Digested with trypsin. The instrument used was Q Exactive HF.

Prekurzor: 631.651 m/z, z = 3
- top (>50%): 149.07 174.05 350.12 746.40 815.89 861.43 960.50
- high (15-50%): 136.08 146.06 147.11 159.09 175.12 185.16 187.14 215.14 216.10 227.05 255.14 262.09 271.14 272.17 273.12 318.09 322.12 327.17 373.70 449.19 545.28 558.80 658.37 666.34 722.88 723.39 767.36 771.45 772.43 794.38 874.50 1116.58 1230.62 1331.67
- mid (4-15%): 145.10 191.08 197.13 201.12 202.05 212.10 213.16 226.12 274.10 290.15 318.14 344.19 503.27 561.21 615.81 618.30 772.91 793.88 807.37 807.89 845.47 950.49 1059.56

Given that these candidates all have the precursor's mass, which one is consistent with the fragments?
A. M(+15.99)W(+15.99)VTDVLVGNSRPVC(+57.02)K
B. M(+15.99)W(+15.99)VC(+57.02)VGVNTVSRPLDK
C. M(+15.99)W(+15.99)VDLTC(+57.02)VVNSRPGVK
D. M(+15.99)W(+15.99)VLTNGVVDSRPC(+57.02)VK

D, i.e. M(+15.99)W(+15.99)VLTNGVVDSRPC(+57.02)VK.

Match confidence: 90%
Ion assignments:
y1: 147.11
immonium W: 159.09
VL-CO internal: 185.16
LT-CO internal: 187.14
LT-H2O internal: 197.13
VL internal: 213.16
LT internal: 215.14
TN internal: 216.10
NGV internal: 271.14
TNG internal: 273.12
a2: 322.12
b2: 350.12
y6++: 373.70
b3: 449.19
y4: 503.27
y10++: 558.80
y11++: 615.81
y12++: 666.34
y13++: 722.88
y13++ M+1: 723.39
y6: 746.40
y7: 861.43
y8: 960.50
y9: 1059.56
y10: 1116.58
y11: 1230.62
y12: 1331.67